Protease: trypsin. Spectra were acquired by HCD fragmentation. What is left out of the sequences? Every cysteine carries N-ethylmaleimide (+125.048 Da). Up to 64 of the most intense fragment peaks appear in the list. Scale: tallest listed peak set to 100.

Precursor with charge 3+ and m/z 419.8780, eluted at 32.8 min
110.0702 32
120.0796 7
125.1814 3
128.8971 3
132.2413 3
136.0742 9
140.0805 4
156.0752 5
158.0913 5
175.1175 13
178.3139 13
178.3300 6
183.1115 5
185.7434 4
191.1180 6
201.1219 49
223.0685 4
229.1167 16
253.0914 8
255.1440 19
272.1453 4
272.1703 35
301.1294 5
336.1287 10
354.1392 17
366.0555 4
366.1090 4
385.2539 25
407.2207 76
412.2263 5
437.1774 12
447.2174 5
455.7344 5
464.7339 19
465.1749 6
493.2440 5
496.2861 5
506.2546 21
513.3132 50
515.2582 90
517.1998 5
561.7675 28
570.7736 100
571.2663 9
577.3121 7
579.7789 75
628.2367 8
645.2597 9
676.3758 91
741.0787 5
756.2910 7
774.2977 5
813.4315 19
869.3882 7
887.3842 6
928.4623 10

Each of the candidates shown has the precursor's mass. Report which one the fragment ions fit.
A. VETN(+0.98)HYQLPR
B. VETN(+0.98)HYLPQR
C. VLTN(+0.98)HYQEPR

A
Matched b and y ions stand at 12 for A, 10 for B and 3 for C.

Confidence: secure
Fragment matches: immonium H 110.0702, immonium Y 136.0742, y1-17 158.0913, y1 175.1175, a2 201.1219, b2 229.1167, N(+0.98)H internal 253.0914, y2-17 255.1440, y2 272.1703, HY internal 301.1294, TN(+0.98)H-18 internal 336.1287, TN(+0.98)H internal 354.1392, y3 385.2539, y6(2+) 407.2207, y7(2+) 464.7339, y4-17 496.2861, y8-18(2+) 506.2546, y4 513.3132, y8(2+) 515.2582, TN(+0.98)HY internal 517.1998, y9-18(2+) 570.7736, y9-17(2+) 571.2663, y9(2+) 579.7789, y5 676.3758, y6 813.4315, y7 928.4623